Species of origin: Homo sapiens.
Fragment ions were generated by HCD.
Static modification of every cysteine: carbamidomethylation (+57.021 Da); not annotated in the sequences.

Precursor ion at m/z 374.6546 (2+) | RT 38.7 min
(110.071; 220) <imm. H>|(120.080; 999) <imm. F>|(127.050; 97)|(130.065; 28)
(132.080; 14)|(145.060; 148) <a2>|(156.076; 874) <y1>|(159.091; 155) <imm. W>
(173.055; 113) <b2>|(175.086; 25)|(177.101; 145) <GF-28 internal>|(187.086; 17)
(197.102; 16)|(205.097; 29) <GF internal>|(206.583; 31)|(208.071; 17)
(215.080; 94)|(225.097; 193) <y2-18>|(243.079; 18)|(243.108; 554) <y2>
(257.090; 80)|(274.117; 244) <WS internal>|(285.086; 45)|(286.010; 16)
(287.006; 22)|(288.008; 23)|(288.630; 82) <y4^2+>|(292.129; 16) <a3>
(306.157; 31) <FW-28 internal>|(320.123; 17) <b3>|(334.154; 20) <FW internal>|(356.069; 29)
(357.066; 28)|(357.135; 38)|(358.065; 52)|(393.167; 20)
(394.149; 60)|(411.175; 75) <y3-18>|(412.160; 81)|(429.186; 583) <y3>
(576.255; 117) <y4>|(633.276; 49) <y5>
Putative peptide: DGFWSH (prob. 98%)
Formula: C35H41N9O10
Monoisotopic mass: 747.2976 Da
Matched intensity: 85%
Source protein: Starch-binding domain-containing protein 1 (STBD1, O95210)
Position in protein: 304-309
Protein's organism: Homo sapiens
Precursor neutral mass: 747.295 Da
Stretches of unproven order: none